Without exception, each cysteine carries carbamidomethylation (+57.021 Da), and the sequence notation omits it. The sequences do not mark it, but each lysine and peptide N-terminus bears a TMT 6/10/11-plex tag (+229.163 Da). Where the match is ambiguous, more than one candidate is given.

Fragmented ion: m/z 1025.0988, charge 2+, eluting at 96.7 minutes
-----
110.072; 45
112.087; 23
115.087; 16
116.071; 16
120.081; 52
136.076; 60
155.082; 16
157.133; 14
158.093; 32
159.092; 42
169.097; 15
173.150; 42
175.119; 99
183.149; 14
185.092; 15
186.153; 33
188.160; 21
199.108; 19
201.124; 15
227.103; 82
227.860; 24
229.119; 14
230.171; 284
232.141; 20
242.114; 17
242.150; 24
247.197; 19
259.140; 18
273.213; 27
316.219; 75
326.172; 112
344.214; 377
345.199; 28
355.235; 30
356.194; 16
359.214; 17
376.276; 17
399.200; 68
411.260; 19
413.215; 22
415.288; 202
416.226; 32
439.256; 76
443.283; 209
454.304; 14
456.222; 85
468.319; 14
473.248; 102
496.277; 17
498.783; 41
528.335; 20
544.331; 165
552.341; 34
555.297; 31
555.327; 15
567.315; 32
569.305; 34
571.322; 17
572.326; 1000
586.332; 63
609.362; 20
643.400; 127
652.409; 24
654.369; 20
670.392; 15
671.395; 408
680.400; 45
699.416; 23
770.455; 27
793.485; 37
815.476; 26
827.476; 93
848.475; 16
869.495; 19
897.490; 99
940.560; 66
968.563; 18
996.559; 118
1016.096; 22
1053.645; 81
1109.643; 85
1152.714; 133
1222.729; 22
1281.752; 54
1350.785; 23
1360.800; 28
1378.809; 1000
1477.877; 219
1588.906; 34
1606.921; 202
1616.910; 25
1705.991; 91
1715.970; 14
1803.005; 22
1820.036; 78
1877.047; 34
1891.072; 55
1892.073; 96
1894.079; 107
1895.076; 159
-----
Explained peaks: 175.119 -> y1 +R; 232.141 -> y2 +G; 416.226 -> y4 +PS; 473.248 -> y5 +G; 586.332 -> y6 +L; 699.416 -> y7 +I; 770.455 -> y8 +A; 827.476 -> y9 +G; 940.560 -> y10 +I; 1053.645 -> y11 +I; 1152.714 -> y12 +V; 1281.752 -> y13 +E; 1378.809 -> y14 +P; 1477.877 -> y15 +V; 1606.921 -> y16 +E; 1705.991 -> y17 +V; 344.214 -> b1 +N; 443.283 -> b2 +V; 572.326 -> b3 +E; 671.395 -> b4 +V; 897.490 -> b6 +PE; 996.559 -> b7 +V; 1109.643 -> b8 +I; 1222.729 -> b9 +I; 1350.785 -> b11 +GA; 158.093 -> y1-NH3; 399.200 -> y4-NH3; 456.222 -> y5-NH3; 569.305 -> y6-NH3; 1360.800 -> y14-H2O; 1588.906 -> y16-H2O; 555.297 -> b3-NH3; 654.369 -> b4-NH3; 316.219 -> a1; 415.288 -> a2; 544.331 -> a3; 643.400 -> a4; 869.495 -> a6; 968.563 -> a7; 1016.096 -> precursor-H2O++; 155.082 -> int. GP; 185.092 -> int. PS; 199.108 -> int. PE-CO; 201.124 -> int. VE-CO; 227.103 -> int. PE; 229.119 -> int. VE; 242.114 -> int. GPS; 242.150 -> int. IGA; 326.172 -> int. EVP; 355.235 -> int. IIGA; 439.256 -> int. PEVI; 552.341 -> int. PEVII; 609.362 -> int. PEVIIG; 112.087 -> immonium R-NH3; 230.171 -> cleaved tag
First choice: NVEVPEVIIGAILGPSGR
Conf.: 99%
Calculated monoisotopic mass: 2048.1833 Da
Precursor error: -0.1 ppm
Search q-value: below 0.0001
Residues the ladder does not order: P15-S16

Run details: This sample is of Drosophila melanogaster origin. The sample: extract: iPOND streptavidin pull-down of EdU-labelled nascent chromatin; multiplexed conditions: EdU pulse and thymidine chase replicates. Digested with trypsin. The data were collected using HCD fragmentation.